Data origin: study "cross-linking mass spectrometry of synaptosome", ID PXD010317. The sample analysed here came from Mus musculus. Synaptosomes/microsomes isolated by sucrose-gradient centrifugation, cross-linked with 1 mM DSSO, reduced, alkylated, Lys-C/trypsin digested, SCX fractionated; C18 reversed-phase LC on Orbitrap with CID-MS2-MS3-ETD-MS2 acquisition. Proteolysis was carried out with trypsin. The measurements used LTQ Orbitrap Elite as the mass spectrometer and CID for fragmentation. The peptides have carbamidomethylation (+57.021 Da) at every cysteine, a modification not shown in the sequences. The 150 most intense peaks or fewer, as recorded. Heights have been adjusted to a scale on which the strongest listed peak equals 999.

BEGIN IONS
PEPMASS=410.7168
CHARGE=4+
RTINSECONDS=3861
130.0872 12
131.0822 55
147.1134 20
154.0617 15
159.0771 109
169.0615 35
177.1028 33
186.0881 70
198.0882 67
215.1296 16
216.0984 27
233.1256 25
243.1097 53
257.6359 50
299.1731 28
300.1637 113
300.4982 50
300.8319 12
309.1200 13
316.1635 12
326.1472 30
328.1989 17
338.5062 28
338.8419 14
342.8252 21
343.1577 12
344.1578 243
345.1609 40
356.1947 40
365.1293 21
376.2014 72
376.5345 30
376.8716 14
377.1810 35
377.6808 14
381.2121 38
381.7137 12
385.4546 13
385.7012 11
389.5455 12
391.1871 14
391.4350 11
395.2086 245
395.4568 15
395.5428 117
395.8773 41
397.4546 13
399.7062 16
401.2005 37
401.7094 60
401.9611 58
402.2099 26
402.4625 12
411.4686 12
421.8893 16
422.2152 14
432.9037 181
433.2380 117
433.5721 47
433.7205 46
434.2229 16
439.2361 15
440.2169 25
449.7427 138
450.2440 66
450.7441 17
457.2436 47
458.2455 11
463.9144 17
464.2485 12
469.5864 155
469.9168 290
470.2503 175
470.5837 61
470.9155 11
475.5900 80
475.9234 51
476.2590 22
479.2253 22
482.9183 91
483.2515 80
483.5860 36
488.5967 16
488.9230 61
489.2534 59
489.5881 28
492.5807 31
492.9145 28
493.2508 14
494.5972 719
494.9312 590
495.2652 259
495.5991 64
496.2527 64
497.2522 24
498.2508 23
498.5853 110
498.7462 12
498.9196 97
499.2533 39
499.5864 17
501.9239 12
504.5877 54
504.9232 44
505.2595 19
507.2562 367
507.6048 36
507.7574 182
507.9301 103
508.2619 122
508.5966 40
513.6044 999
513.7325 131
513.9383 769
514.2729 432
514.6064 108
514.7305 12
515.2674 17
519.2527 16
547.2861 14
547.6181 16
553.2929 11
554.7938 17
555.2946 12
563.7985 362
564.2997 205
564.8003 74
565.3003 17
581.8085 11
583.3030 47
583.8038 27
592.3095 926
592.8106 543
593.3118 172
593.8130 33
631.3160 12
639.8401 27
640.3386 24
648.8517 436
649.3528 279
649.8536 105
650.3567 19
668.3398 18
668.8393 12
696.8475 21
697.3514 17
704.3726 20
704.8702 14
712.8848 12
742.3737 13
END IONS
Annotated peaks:
130.0872	y1-NH3
131.0822	a2
147.1134	y1
159.0771	b2
186.0881	internal-GQ
198.0882	b3-H2O
216.0984	b3
243.1097	internal-GGQ
299.1731	internal-GQL
300.1637	y7+++
300.4982	y7+++ isotope
300.8319	y7+++ 2nd isotope
316.1635	a4
326.1472	b4-H2O
338.5062	y8+++
338.8419	y8+++ isotope
344.1578	b4
345.1609	b4 isotope
356.1947	internal-GGQL
376.2014	y9+++
376.5345	y9+++ isotope
376.8716	y9+++ 2nd isotope
381.2121	y6++
381.7137	y6++ isotope
385.4546	y14++++
395.2086	y10+++
395.5428	y10+++ isotope
395.8773	y10+++ 2nd isotope
421.8893	b12+++
432.9037	y11+++
433.2380	y11+++ isotope
433.5721	y11+++ 2nd isotope
439.2361	b5-H2O
440.2169	b9++
449.7427	y7++
450.2440	y7++ isotope
450.7441	y7++ 2nd isotope
457.2436	b5
458.2455	b5 isotope
475.5900	y12+++
475.9234	y12+++ isotope
476.2590	y12+++ 2nd isotope
494.5972	y13+++
494.9312	y13+++ isotope
495.2652	y13+++ 2nd isotope
495.5991	y13+++ 3rd isotope
496.2527	b6-H2O
497.2522	b6-H2O isotope
498.5853	b14+++
498.7462	y8-NH3++
498.9196	b14+++ isotope
499.2533	b14+++ 2nd isotope
499.5864	b14+++ 3rd isotope
507.2562	y8++
507.7574	y8++ isotope
508.2619	y8++ 2nd isotope
513.6044	y14+++
513.9383	y14+++ isotope
514.2729	y14+++ 2nd isotope
514.6064	y14+++ 3rd isotope
547.2861	precursor+++
547.6181	precursor+++ isotope
554.7938	y9-H2O++
555.2946	y9-H2O++ isotope
563.7985	y9++
564.2997	y9++ isotope
564.8003	y9++ 2nd isotope
565.3003	y9++ 3rd isotope
583.3030	y10-H2O++
583.8038	y10-H2O++ isotope
592.3095	y10++
592.8106	y10++ isotope
593.3118	y10++ 2nd isotope
593.8130	y10++ 3rd isotope
639.8401	y11-H2O++
640.3386	y11-H2O++ isotope
648.8517	y11++
649.3528	y11++ isotope
649.8536	y11++ 2nd isotope
650.3567	y11++ 3rd isotope
704.3726	y12-NH3++
704.8702	y12-NH3++ isotope
712.8848	y12++
742.3737	b8
Sequence: TGGQLGLDHLRDTEK
How sure: 99%
Modifications: none
Molecular formula: C68H114N22O25
Theoretical neutral mass: 1638.8325 Da
Error: +3.4 ppm
Backbone bonds with an ion: 11 of 14
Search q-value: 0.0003
Protein: Rab3 GTPase-activating protein catalytic subunit (Rab3gap1, Q80UJ7)
Protein positions: 552-566
Neutral mass: 1638.838 Da